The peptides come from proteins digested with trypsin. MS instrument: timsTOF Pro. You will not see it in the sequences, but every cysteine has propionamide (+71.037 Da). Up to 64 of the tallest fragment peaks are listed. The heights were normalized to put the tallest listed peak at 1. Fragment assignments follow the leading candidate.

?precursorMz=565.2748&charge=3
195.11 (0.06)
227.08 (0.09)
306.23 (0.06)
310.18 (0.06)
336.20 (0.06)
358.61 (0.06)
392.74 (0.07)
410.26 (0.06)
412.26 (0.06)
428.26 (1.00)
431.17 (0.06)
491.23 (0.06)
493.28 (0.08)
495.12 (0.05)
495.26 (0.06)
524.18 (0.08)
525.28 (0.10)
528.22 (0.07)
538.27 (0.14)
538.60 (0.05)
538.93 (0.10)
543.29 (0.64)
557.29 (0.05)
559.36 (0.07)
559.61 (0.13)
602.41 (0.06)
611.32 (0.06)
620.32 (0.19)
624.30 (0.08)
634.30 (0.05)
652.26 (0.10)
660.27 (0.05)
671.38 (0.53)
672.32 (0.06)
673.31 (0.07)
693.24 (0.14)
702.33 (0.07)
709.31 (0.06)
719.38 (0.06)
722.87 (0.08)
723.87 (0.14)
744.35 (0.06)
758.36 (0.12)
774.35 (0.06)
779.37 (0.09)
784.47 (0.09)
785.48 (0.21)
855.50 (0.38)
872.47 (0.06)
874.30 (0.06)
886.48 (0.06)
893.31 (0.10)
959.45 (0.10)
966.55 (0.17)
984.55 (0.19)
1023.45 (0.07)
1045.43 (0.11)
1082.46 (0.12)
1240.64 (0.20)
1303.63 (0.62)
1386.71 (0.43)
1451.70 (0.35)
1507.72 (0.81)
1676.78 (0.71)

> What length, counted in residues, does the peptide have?
Peptide length = 15 residues.

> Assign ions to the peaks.
428.26 y(4); 543.29 y(5); 671.38 y(6); 336.20 y(6)^2; 784.47 y(7); 392.74 y(7)^2; 855.50 y(8); 984.55 y(9); 1303.63 y(12); 1507.72 y(14); 525.28 y(5)-H2O; 1386.71 y(13)-CH4SO; 673.31 b(12)-H2O^2

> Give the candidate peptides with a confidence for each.
WGFGM(ox)DEALKDPVGR - firm, 99%

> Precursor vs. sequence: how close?
The mass error is +5.6 ppm, as the calculated m/z is 565.2716.